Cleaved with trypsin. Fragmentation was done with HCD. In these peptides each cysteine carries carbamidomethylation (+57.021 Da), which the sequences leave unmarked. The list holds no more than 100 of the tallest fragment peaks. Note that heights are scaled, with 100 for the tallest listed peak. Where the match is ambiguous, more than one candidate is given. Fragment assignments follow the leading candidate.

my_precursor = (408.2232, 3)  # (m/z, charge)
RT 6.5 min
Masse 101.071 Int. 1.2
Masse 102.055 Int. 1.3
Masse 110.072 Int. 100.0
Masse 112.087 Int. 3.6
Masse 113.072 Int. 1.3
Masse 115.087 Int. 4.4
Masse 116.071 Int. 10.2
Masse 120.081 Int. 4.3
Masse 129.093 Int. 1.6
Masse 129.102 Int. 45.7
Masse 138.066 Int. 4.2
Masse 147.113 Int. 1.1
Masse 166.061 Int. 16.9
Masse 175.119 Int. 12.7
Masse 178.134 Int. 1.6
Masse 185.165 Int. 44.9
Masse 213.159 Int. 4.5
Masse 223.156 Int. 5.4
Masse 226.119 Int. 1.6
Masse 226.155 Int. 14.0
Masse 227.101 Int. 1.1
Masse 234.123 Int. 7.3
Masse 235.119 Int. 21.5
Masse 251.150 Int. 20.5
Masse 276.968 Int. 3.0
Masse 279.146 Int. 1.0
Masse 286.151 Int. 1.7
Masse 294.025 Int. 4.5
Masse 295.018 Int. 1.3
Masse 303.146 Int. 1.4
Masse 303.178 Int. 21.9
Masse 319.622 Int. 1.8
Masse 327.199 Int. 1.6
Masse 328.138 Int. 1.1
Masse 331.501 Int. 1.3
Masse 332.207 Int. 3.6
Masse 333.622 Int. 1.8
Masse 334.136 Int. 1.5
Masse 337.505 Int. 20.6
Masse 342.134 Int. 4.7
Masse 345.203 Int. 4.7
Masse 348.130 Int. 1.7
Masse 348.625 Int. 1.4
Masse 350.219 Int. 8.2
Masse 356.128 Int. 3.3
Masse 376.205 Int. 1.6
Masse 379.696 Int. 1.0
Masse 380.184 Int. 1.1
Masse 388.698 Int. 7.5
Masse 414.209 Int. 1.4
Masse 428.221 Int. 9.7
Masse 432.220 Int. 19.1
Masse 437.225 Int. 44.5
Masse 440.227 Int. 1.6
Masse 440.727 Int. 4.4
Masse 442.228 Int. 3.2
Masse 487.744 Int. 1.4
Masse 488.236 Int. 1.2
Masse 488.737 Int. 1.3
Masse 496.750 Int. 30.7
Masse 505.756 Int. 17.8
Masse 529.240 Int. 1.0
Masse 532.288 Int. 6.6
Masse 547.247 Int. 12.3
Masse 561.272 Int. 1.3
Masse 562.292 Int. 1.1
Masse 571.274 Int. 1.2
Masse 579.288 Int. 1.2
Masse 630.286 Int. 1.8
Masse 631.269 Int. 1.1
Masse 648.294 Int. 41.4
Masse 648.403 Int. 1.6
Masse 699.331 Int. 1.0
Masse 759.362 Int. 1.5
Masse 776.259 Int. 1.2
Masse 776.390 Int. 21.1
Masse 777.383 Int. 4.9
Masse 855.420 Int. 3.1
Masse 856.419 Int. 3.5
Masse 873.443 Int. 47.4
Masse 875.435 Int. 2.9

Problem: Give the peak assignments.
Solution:
175.119: y1 +R
303.178: y2 +Q
432.220: y3 +E
547.247: y4 +D
648.294: y5 +T
776.390: y6 +K
388.698: y6^2
873.443: y7 +P
437.225: y7^2
505.756: y8^2 +H
337.505: y8^3
562.292: y9^2 +I
213.159: b2 +VI
350.219: b3 +H
286.151: y2-17
414.209: y3-18
529.240: y4-18
630.286: y5-18
631.269: y5-17
759.362: y6-17
379.696: y6-18^2
380.184: y6-17^2
856.419: y7-17
428.221: y7-18^2
496.750: y8-18^2
332.207: b3-18
185.165: a2
223.156: internal IH-28
226.155: internal PK
235.119: internal HP
251.150: internal IH
442.228: internal PKTD
571.274: internal PKTDE
699.331: internal PKTDEQ
101.071: imm Q
102.055: imm E
110.072: imm H
112.087: imm R-17

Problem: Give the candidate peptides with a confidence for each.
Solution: VIHPKTDEQR
Conf.: confident
Other contenders: none in contention